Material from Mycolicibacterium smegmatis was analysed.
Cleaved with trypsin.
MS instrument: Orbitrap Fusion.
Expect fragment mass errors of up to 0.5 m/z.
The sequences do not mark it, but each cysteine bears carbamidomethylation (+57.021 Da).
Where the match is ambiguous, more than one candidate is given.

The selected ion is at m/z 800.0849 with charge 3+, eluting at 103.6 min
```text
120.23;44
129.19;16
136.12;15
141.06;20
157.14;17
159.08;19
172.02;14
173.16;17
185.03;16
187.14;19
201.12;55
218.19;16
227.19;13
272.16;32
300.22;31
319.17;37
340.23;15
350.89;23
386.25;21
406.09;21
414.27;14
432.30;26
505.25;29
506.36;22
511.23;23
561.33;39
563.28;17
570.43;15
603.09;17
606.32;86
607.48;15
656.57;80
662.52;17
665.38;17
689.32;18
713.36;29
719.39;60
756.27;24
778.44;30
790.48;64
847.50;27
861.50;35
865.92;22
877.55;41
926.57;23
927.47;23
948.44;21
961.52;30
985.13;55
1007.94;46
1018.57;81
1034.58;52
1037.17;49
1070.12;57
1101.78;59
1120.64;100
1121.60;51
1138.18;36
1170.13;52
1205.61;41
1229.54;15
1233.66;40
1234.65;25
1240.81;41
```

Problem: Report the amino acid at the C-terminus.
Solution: Lysine, i.e. K.

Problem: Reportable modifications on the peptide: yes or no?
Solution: No.

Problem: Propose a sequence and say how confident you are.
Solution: {"LWLDHIVAGDLFGNANTELTAK": "near certain"}

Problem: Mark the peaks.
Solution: y2 (218.19); y3 (319.17); y4 (432.30); y5 (561.33); y6 (662.52); y8 (847.50); y9 (961.52); y10 (1018.57); b2 (300.22); b5 (665.38); b6 (778.44); b7 (877.55); b8 (948.44); b10 (1120.64); b11 (1233.66); b13²⁺ (719.39); y1-H2O (129.19); y4-H2O (414.27); a2 (272.16); F immonium (120.23); W immonium (159.08); b10 isotope (1121.60); b11 isotope (1234.65)

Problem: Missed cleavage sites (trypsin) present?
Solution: Zero.